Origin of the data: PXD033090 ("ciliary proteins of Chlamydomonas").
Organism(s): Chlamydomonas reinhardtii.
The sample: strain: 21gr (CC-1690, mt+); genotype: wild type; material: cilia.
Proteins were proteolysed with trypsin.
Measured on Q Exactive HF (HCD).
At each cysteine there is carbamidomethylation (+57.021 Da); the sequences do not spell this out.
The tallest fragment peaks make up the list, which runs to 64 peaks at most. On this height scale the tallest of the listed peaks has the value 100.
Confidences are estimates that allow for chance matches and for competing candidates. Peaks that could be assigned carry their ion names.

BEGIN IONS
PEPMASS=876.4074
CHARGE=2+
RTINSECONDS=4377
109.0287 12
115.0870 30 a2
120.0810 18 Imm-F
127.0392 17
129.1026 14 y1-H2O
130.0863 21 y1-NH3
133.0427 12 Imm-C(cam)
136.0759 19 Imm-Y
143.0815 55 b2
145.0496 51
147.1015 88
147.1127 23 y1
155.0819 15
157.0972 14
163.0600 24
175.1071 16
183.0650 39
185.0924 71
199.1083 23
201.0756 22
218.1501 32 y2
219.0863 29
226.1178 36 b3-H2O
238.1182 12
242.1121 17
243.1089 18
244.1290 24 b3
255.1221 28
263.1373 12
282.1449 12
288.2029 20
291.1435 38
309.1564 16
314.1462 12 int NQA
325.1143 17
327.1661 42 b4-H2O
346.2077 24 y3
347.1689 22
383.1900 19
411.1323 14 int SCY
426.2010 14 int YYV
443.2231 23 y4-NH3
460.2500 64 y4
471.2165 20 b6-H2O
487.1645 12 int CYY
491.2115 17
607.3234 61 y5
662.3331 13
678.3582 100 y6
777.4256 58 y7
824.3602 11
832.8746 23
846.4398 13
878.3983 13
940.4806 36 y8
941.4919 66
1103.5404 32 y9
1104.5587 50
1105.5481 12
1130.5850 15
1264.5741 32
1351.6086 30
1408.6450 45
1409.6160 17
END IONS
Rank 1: AATTGSCYYVAFNQAK (very high)
Modifications: only the fixed ones | Share of listed intensity explained: 44% | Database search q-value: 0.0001 | Observed mass: 1750.800 Da